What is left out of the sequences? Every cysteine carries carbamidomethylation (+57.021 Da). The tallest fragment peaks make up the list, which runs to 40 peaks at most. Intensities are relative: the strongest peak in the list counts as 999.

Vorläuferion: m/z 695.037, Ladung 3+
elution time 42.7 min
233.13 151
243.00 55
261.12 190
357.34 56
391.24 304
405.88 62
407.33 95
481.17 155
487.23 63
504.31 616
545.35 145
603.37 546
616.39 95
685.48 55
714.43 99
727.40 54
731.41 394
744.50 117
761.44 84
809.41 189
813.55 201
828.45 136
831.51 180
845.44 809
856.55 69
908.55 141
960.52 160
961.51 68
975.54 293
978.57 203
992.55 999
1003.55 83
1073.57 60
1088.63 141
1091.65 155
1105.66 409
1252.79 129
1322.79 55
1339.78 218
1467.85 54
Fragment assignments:
* 391.24 = y3 +SER
* 504.31 = y4 +L
* 603.37 = y5 +V
* 731.41 = y6 +Q
* 845.44 = y7 +N
* 992.55 = y8 +F
* 1105.66 = y9 +L
* 1252.79 = y10 +F
* 1339.78 = y11 +S
* 1467.85 = y12 +Q
* 261.12 = b2 +LF
* 545.35 = b5 +VNA
* 616.39 = b6 +A
* 744.50 = b7 +Q
* 831.51 = b8 +S
* 978.57 = b9 +F
* 1091.65 = b10 +L
* 487.23 = y4-17
* 714.43 = y6-17
* 357.34 = y6-18^2
* 828.45 = y7-17
* 975.54 = y8-17
* 1088.63 = y9-17
* 1322.79 = y11-17
* 727.40 = b7-17
* 813.55 = b8-18
* 960.52 = b9-18
* 1073.57 = b10-18
* 233.13 = a2
Call: LFVNAAQSFLFNQVLSER - 0.99
Modified residues: none | Theoretical neutral mass: 2082.0898 Da | Matched intensity: 87% | Backbone bonds with an ion: 12 of 17

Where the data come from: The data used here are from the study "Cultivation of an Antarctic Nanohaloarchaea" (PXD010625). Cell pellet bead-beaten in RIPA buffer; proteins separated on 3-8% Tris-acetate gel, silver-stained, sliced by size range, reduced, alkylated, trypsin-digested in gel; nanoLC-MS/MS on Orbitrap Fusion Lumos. Conditions of this sample: run type: fraction series; organism: Candidatus Nanohaloarchaeum antarcticus with Halorubrum lacusprofundi (enrichment co-culture); material: cells (whole cell protein extract); extract: SDS-PAGE gel slice, in-gel trypsin digest; fraction: gel slice 52-95 kDa. Proteolytic enzyme: trypsin. The measurements were made on Orbitrap Fusion Lumos. MS2 resolution: low (0.5 m/z tolerance).